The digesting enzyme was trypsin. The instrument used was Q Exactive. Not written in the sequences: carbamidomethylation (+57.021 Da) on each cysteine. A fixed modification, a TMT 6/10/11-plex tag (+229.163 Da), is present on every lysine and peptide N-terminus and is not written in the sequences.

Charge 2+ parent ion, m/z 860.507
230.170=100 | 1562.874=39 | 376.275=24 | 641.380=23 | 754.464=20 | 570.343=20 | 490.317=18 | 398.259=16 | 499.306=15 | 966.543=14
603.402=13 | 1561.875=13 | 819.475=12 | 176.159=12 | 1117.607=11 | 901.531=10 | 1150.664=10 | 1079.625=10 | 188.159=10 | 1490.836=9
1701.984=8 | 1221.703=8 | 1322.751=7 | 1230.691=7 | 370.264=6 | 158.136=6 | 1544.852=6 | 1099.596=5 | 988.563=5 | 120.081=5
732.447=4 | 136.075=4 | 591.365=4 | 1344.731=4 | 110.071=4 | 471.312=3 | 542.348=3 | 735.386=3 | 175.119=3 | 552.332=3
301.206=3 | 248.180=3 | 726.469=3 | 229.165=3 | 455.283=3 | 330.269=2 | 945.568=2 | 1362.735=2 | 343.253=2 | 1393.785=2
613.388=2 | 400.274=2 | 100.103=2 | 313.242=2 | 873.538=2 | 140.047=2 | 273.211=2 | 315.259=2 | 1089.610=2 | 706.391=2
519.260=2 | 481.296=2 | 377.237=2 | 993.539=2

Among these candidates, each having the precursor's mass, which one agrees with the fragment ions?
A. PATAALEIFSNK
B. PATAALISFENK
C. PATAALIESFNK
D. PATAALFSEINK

D fits best.

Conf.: confident
Annotated peaks: 376.275: y1+ +K; 490.317: y2+ +N; 603.402: y3+ +I; 732.447: y4+ +E; 819.475: y5+ +S; 966.543: y6+ +F; 1079.625: y7+ +L; 1150.664: y8+ +A; 1221.703: y9+ +A; 1322.751: y10+ +T; 1393.785: y11+ +A; 398.259: b2+ +PA; 499.306: b3+ +T; 570.343: b4+ +A; 641.380: b5+ +A; 754.464: b6+ +L; 901.531: b7+ +F; 988.563: b8+ +S; 1117.607: b9+ +E; 1230.691: b10+ +I; 1344.731: b11+ +N; 481.296: b3-H2O+; 552.332: b4-H2O+; 1099.596: b9-H2O+; 370.264: a2+; 471.312: a3+; 542.348: a4+; 613.388: a5+; 726.469: a6+; 873.538: a7+; 1089.610: a9+; 120.081: imm. F; 230.170: whole tag